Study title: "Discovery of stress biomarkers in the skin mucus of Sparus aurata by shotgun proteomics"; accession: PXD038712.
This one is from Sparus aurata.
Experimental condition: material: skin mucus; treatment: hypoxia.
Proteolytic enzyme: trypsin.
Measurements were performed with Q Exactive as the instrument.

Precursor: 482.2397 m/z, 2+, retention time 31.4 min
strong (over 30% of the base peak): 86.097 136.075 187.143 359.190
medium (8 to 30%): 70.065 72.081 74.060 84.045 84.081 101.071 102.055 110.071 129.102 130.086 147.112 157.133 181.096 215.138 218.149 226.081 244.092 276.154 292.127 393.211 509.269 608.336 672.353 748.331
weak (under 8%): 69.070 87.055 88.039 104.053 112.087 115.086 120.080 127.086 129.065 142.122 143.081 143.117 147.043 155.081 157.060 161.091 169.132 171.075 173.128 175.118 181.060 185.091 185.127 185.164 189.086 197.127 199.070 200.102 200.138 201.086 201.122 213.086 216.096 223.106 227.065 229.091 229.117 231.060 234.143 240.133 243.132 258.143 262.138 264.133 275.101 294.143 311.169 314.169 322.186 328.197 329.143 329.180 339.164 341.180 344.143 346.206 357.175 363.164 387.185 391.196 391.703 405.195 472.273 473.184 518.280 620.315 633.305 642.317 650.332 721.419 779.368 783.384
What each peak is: 147.112: y1, 262.138: y2, 359.190: y3, 472.273: y4, 672.353: y6, 292.127: b2, 363.164: b3, 129.102: y1-H2O, 130.086: y1-NH3, 341.180: y3-H2O, 783.384: y7-NH3, 391.703: y7-H2O 2+, 275.101: b2-NH3, 264.133: a2, 314.169: internal-AEI, 329.143: internal-QAE, 70.065: imm(P), 84.045: imm(E-H2O), 84.081: imm(K-NH3), 86.097: imm(L/I), 88.039: imm(D), 101.071: imm(Q), 102.055: imm(E), 136.075: imm(Y)
Peptide: YQAEIPDK 0.90 / TIDDLEEK at M+1 0.05
Modifications: none
Chemical formula: C43H66N10O15
Protein match: Metastasis associated 1 family, member 2 (MTA2, A0A671XI21)
Position in protein: 153-160
Neutral mass: 962.465 Da
Likely also present: ENLVYQAK/2 at m/z 482.76, with 218.149: y2, 244.092: b2, 346.206: y3, 357.175: b3, 509.269: y4, 608.336: y5, 721.419: y6